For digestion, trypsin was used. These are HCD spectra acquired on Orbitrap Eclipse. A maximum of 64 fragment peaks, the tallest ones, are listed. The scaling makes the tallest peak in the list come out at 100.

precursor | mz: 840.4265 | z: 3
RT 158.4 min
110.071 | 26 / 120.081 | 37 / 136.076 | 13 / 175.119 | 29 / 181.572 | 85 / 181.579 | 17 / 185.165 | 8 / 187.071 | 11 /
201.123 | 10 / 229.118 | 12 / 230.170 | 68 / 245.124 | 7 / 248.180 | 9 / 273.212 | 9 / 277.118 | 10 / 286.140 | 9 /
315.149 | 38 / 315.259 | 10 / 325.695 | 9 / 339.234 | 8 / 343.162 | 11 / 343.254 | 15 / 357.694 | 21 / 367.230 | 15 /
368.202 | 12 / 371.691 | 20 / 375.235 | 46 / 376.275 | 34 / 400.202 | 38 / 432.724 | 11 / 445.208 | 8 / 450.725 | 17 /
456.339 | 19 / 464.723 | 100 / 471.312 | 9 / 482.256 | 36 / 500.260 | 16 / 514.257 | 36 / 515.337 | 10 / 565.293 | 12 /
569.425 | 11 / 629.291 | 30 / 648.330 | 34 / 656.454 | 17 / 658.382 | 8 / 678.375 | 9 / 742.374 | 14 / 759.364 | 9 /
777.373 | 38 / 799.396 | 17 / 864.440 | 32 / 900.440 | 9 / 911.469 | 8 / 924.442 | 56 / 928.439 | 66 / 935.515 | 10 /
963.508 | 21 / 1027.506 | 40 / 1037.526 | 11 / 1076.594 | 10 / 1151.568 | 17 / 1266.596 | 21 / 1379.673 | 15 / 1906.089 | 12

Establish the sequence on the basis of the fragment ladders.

Since the precursor at m/z 840.4265 has charge 3+, its neutral mass is 2518.258 Da.

y ions in order from the C-terminus, measured from water plus a proton (19.018):
y1 175.119: +156.101 = R
y3 375.235: +200.116 = a gap that could be L/I + S, or T + V
y(n) 648.330: +273.095 = a gap that could be C(+57.02) + L/I, or S + W
y(n) 777.373: +129.043 = E
y(n) 924.442: +147.069 = F
y(n) 1037.526: +113.084 = L/I
y(n) 1151.568: +114.042 = N
y(n) 1266.596: +115.028 = D
y(n) 1379.673: +113.077 = L/I
Delta mass, final y ion to intact peptide (MH+): 1139.59 = a gap, left open

The b-ion series, read from the N-terminus, with a start of 1.007 (one proton):
b1 367.230: +366.223 = H with the terminal +229.16
b2 482.256: +115.026 = D
b3 629.291: +147.035 = M(+15.99)
b4 742.374: +113.083 = L/I
b5 799.396: +57.022 = G
b6 928.439: +129.043 = E
b7 1027.506: +99.067 = V

Across the two ladders, b 1027.506 to the complement of y 1379.673: 113.09 = L/I

These singly charged ions give only part of the sequence: (+229.16)-HDM(+15.99)LGEVLLDNLFE[273.095 Da][200.116 Da]R. Each L may be isoleucine.

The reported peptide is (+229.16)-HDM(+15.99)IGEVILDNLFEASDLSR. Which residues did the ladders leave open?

273.095 = ASD (calculated 273.096)
200.116 = LS (calculated 200.116)
The whole peptide comes to 2518.258 Da, against 2518.258 measured.

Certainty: 99%
Fragment ions: [(110.071, "imm. H"), (120.081, "imm. F"), (175.119, "y1"), (187.071, "internal GE"), (201.123, "internal LS"), (229.118, "internal EV"), (230.170, "cleaved tag"), (245.124, "y2-NH3"), (277.118, "internal FE"), (286.140, "internal GEV"), (315.149, "b3(2+)"), (339.234, "a1"), (343.162, "internal LDN"), (367.230, "b1"), (371.691, "b4(2+)"), (375.235, "y3"), (400.202, "b5(2+)"), (464.723, "b6(2+)"), (482.256, "b2"), (514.257, "b7(2+)"), (565.293, "b3-CH4SO"), (629.291, "b3"), (648.330, "y6"), (678.375, "b4-CH4SO"), (742.374, "b4"), (759.364, "y7-H2O"), (777.373, "y7"), (799.396, "b5"), (864.440, "b6-CH4SO"), (900.440, "a6"), (924.442, "y8"), (928.439, "b6"), (963.508, "b7-CH4SO"), (1027.506, "b7"), (1037.526, "y9"), (1076.594, "b8-CH4SO"), (1151.568, "y10"), (1266.596, "y11"), (1379.673, "y12")]